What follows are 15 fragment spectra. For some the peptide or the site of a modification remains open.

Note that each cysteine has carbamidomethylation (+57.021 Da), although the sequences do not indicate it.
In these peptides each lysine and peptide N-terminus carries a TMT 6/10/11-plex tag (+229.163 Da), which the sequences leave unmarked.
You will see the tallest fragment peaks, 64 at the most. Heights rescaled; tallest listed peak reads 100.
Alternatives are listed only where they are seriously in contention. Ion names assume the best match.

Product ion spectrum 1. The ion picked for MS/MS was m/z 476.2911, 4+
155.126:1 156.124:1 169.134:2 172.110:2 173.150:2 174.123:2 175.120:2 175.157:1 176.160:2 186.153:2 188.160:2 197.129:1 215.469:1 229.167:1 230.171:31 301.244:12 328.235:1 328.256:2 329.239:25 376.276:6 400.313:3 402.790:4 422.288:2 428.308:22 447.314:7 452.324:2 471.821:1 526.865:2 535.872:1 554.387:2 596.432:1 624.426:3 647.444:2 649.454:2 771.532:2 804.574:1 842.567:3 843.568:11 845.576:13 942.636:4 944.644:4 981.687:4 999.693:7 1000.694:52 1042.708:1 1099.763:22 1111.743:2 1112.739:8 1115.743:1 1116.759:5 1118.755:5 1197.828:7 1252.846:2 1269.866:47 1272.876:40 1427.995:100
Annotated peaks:
230.171	cleaved tag
376.276	y1+
452.324	y4++
1000.694	y5+
1099.763	y6+
Best hit: NQSPM[Oxidation]VPAKVK
Confidence: 90%
Theoretical neutral mass: 1901.1377 Da

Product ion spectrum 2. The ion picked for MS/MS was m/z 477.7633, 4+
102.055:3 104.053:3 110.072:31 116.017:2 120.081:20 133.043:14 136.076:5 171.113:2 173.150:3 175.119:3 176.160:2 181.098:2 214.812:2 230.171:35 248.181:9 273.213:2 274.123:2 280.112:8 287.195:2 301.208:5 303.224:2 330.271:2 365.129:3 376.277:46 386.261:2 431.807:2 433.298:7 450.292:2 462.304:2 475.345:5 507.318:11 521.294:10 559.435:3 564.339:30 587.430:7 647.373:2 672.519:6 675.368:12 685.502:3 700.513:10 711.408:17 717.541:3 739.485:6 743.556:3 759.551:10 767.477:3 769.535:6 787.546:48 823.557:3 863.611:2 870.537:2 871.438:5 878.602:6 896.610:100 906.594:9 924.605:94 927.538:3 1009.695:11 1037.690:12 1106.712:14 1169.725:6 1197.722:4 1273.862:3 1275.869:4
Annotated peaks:
102.055	E immonium
104.053	M immonium
136.076	Y immonium
230.171	cleaved tag
273.213	a1+
301.208	b1+
376.277	y1+
475.345	y2+
521.294	b3+
647.373	a5+
675.368	b5+
Best hit: AYGPGIEPTGNM[Oxidation]VK
Confidence: 90%
Theoretical neutral mass: 1907.0228 Da

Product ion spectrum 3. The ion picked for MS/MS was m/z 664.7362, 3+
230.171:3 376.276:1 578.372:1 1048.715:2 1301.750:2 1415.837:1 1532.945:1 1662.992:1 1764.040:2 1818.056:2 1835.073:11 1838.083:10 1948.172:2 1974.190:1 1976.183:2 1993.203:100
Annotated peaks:
230.171	cleaved tag
376.276	y1+
578.372	y3+
1048.715	y5+
1301.750	b8+
1532.945	y10+
Best hit: TEAANVEKITTK
Confidence: 90%
Theoretical neutral mass: 1991.1871 Da

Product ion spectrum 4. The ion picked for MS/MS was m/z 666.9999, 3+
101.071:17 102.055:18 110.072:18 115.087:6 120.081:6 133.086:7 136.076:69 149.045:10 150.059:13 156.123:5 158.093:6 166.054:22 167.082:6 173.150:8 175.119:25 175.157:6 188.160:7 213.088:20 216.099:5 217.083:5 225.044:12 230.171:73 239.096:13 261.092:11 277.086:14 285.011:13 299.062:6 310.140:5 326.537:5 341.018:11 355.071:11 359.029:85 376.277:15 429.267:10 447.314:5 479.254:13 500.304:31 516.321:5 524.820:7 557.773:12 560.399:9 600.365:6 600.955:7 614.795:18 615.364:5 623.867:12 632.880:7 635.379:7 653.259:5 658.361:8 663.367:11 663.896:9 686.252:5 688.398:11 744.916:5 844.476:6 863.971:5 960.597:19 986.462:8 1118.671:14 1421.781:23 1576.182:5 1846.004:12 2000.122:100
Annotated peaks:
101.071	Q immonium
102.055	E immonium
166.054	y1+
230.171	cleaved tag
277.086	y2-H2O+
516.321	b5++
623.867	b7++
744.916	b9++
960.597	b4+
1118.671	b6+
Best hit: MKLEASQQNSEEM[Oxidation]
Confidence: 90%
Theoretical neutral mass: 1997.9804 Da

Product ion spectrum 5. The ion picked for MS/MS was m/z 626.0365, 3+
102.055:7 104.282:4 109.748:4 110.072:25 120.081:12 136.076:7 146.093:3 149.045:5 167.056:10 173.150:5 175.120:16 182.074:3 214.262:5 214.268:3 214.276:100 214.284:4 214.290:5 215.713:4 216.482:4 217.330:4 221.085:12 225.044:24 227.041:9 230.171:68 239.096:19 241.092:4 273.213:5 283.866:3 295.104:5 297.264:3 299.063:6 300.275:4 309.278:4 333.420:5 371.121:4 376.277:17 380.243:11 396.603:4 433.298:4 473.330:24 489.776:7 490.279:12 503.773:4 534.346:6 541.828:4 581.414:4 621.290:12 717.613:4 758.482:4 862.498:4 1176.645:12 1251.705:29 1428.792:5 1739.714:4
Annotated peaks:
230.171	cleaved tag
376.277	y1+
380.243	b3++
473.330	y2+
503.773	b5++
1176.645	b7+
Best hit: KGDSCLGINPK
Confidence: 90%
Theoretical neutral mass: 1875.0857 Da

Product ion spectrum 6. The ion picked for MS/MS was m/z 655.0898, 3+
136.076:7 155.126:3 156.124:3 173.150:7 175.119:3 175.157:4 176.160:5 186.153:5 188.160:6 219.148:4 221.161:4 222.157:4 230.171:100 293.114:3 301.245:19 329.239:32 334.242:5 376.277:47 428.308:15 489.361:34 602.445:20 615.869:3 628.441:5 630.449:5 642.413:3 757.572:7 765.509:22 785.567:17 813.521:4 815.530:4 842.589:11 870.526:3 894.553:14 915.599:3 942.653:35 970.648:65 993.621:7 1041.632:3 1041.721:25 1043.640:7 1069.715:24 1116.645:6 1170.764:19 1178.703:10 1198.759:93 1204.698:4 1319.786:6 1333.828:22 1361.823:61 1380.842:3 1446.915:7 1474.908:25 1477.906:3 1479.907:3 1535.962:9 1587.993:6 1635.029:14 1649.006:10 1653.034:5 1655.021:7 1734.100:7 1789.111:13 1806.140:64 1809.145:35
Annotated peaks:
136.076	Y immonium
230.171	cleaved tag
293.114	internal EY
301.245	a1+
329.239	b1+
376.277	y1+
428.308	b2+
489.361	y2+
602.445	y3+
642.413	internal VKGQ
757.572	a3+
765.509	y4+
785.567	b3+
842.589	b4+
894.553	y5+
942.653	a5+
970.648	b5+
993.621	y6+
1041.721	a6+
1069.715	b6+
1170.764	a7+
1178.703	y8+
1198.759	b7+
1333.828	a8+
1361.823	b8+
1446.915	a9+
1474.908	b9+
1535.962	y9+
1587.993	b10+
1635.029	y10+
Best hit: VVKGQVEYLLK
Confidence: 99%
Theoretical neutral mass: 1962.2486 Da

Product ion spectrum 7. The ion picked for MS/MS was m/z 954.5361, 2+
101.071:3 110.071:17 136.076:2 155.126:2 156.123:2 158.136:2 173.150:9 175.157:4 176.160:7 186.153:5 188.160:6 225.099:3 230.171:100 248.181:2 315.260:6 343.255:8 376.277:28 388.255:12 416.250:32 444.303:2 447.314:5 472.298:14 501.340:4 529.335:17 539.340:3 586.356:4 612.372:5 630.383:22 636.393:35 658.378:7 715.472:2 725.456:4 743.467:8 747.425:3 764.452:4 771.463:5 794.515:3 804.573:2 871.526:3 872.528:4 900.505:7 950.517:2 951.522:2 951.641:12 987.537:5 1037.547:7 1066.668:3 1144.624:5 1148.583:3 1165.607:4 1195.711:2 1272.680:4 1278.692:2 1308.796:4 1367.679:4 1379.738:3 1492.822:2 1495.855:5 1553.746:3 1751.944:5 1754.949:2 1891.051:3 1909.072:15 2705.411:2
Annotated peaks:
101.071	Q immonium
136.076	Y immonium
230.171	cleaved tag
376.277	y1+
388.255	a1+
416.250	b1+
501.340	a2+
529.335	b2+
539.340	y2+
612.372	b3-H2O+
630.383	b3+
636.393	y3+
715.472	a4+
725.456	b4-H2O+
743.467	b4+
747.425	y4-NH3+
764.452	y4+
871.526	b5+
950.517	y6+
1037.547	y7+
1144.624	b8+
1148.583	y8-NH3+
1165.607	y8+
1272.680	b9+
1278.692	y9+
1379.738	y10+
1492.822	y11+
Best hit: WLTIQSGEQPYK
Confidence: 99%
Theoretical neutral mass: 1907.0558 Da

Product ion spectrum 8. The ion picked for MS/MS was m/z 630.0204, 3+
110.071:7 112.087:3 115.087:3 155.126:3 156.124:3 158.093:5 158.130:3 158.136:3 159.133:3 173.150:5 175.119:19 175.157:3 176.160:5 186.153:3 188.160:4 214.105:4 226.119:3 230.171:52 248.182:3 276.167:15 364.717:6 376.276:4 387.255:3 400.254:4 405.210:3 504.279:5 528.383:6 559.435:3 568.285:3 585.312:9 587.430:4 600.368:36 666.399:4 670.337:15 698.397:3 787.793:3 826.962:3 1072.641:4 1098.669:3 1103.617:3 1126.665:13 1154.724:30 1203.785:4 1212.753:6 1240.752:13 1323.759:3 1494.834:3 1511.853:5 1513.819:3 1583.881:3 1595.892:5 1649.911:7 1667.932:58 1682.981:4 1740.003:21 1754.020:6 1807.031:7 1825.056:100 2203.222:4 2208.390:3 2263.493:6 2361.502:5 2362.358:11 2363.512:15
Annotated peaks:
112.087	R-NH3 immonium
158.093	y1-NH3+
175.119	y1+
230.171	cleaved tag
568.285	y5-NH3+
585.312	y5+
670.337	b4-CH4SO+
698.397	y6+
1126.665	b6-CH4SO+
1154.724	y8+
1494.834	y11-NH3+
1511.853	y11+
Best hit: M[Oxidation]QNDVKLPQGQR
Confidence: 90%
Theoretical neutral mass: 1887.0402 Da

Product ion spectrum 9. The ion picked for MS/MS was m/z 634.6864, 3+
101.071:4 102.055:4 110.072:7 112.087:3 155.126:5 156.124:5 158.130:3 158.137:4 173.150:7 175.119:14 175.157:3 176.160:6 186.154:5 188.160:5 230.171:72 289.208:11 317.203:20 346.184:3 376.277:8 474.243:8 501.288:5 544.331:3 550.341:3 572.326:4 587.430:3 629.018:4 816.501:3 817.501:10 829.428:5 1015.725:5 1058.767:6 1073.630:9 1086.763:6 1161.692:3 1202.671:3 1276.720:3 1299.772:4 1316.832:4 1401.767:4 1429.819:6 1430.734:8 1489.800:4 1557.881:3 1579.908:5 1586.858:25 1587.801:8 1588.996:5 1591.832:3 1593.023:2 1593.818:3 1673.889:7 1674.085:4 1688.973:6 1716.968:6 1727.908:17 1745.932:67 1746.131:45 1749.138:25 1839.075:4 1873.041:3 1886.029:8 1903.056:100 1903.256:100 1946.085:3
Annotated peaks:
101.071	Q immonium
102.055	E immonium
112.087	R-NH3 immonium
175.119	y1+
230.171	cleaved tag
289.208	a1+
317.203	b1+
346.184	y3+
474.243	y4+
501.288	b3+
544.331	a4+
572.326	b4+
629.018	parent-NH3+++
829.428	b6+
1073.630	y7+
1202.671	y8+
1299.772	b8+
1401.767	y10+
Best hit: SPSAQELKEQGNR
Confidence: 90%
Theoretical neutral mass: 1901.0372 Da

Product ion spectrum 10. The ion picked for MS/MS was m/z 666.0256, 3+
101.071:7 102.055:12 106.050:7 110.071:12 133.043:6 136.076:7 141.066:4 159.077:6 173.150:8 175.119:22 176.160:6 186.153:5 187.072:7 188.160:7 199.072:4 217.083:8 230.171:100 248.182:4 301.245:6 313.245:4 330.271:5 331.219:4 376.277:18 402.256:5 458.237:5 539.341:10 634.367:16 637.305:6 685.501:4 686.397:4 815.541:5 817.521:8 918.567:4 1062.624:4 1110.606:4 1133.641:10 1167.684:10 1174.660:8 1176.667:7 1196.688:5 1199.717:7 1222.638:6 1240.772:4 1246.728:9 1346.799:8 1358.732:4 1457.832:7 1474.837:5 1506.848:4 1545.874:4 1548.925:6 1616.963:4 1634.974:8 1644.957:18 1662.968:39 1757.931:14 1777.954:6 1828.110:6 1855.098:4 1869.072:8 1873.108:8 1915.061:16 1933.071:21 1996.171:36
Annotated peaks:
102.055	E immonium
175.119	y1+
230.171	cleaved tag
301.245	a1+
458.237	y4-CH4SO+
815.541	b3+
1133.641	b6+
1246.728	b7+
1474.837	b9+
1545.874	b10+
Best hit: VKEGM[Oxidation]NIVEAM[Oxidation]ER
Confidence: 90%
Theoretical neutral mass: 1995.0535 Da

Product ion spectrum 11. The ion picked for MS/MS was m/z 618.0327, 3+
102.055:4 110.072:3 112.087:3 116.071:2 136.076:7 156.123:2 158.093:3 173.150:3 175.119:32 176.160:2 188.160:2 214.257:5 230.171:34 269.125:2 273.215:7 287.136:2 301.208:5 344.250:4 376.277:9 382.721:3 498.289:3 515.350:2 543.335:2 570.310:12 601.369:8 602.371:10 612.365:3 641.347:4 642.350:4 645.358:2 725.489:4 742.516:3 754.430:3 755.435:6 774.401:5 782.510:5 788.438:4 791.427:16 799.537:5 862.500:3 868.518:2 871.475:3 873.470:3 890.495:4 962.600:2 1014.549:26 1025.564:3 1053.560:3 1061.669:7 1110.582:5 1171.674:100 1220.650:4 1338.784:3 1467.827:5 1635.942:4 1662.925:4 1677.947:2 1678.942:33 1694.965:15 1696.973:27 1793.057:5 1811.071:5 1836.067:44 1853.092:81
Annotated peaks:
102.055	E immonium
112.087	R-NH3 immonium
136.076	Y immonium
158.093	y1-NH3+
175.119	y1+
230.171	cleaved tag
498.289	b2-NH3+
515.350	y2-NH3+
612.365	parent-NH3+++
645.358	b3-NH3+
725.489	y4-NH3+
742.516	y4+
774.401	b4-NH3+
782.510	y5-NH3+
791.427	b4+
799.537	y5+
862.500	a5+
873.470	b5-NH3+
890.495	b5+
962.600	y6+
1025.564	a6+
1053.560	b6+
1061.669	y7+
1110.582	b7+
Best hit: REFEVYGPIKR
Confidence: 99%
Theoretical neutral mass: 1851.0772 Da

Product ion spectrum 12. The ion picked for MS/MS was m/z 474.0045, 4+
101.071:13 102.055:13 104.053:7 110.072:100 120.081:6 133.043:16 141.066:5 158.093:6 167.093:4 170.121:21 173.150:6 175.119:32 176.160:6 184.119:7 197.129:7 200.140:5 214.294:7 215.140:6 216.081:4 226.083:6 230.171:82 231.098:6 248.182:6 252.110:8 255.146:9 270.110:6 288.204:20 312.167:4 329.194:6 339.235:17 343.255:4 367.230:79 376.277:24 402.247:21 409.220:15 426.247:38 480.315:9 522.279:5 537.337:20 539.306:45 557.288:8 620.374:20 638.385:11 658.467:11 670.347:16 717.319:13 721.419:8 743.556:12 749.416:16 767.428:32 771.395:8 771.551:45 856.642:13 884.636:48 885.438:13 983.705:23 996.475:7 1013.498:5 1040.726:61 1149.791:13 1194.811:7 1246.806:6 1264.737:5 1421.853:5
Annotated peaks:
101.071	Q immonium
102.055	E immonium
104.053	M immonium
110.072	H immonium
158.093	y1-NH3+
175.119	y1+
184.119	b1++
230.171	cleaved tag
231.098	internal TE
252.110	internal HN
288.204	y2+
339.235	a1+
367.230	b1+
402.247	y3+
480.315	b2+
522.279	y4-NH3+
537.337	b3+
539.306	y4+
620.374	b4-H2O+
638.385	b4+
670.347	y5+
749.416	b5-H2O+
767.428	b5+
771.395	y6+
885.438	y7+
996.475	y8-NH3+
1013.498	y8+
Best hit: HLGTEIQNTMHNIR
Confidence: 99%
Theoretical neutral mass: 1891.9890 Da

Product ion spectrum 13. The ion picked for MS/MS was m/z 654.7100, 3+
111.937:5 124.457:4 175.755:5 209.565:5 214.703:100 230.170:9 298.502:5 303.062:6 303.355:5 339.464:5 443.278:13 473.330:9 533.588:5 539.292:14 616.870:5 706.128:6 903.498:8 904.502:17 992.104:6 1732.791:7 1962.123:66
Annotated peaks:
230.170	cleaved tag
443.278	y6++
473.330	y2+
539.292	b5++
1962.123	parent+
Best hit: KCNTDQAGRPK
Confidence: 60%

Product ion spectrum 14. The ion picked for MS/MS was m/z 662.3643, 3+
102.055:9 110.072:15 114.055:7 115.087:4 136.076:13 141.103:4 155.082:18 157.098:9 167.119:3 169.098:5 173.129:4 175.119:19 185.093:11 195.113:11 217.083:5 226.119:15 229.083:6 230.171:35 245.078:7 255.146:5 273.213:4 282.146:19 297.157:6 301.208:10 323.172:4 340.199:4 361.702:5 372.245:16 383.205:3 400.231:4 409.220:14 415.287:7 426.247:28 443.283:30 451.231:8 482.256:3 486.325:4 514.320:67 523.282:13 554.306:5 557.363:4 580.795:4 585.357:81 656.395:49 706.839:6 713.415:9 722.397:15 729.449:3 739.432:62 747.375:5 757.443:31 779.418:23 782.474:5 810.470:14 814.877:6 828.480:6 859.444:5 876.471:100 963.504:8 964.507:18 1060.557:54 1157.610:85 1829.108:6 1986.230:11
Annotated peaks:
141.103	internal AP-CO
155.082	internal PG
157.098	internal PS-CO
167.119	internal PP-CO
169.098	internal AP
175.119	y1+
185.093	internal PS
195.113	internal PP
226.119	internal QP
230.171	cleaved tag
255.146	y2-NH3+
273.213	a1+
282.146	internal PPS
297.157	internal PAQ
301.208	b1+
323.172	internal PGPA
361.702	y7++
372.245	b2+
409.220	y4-NH3+
415.287	a3+
426.247	y4+
443.283	b3+
451.231	internal PGPAQ
482.256	y10++
486.325	a4+
514.320	b4+
554.306	y5+
557.363	a5+
585.357	b5+
656.395	b6+
722.397	y7+
729.449	a7+
739.432	b7-H2O+
757.443	b7+
779.418	y8+
810.470	b8-H2O+
828.480	b8+
859.444	y9-NH3+
876.471	y9+
963.504	y10+
1060.557	y11+
1157.610	y12+
Best hit: AAAAAATAPPSPGPAQPGPR
Confidence: 99%
Theoretical neutral mass: 1984.0693 Da

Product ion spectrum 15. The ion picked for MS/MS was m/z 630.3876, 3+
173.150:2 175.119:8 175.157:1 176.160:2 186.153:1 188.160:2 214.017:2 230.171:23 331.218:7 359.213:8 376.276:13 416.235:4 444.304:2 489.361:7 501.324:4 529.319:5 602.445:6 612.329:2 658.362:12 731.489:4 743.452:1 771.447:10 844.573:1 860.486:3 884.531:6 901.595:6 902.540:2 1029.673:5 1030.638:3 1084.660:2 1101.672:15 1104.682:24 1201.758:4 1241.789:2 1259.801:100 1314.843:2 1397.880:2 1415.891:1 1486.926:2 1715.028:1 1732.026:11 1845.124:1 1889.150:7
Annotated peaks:
175.119	y1+
230.171	cleaved tag
331.218	b1+
444.304	b2+
860.486	y8+
1029.673	b5+
1201.758	b7+
1314.843	b8+
1397.880	b9-H2O+
1415.891	b9+
1486.926	b10+
1715.028	b12+
1889.150	parent+
Best hit: TILKDATLTALDR
Confidence: 99%
Theoretical neutral mass: 1888.1399 Da

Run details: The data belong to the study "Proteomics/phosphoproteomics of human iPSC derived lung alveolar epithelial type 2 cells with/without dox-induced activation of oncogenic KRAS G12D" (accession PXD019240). Source organism: Homo sapiens. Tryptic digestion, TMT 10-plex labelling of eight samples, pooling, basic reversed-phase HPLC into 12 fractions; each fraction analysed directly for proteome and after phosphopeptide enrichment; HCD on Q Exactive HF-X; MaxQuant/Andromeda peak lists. Digestion enzyme: trypsin. Instrument | Q Exactive HF-X. Fragment peaks have been charge-reduced to 1+ wherever their charge could be determined.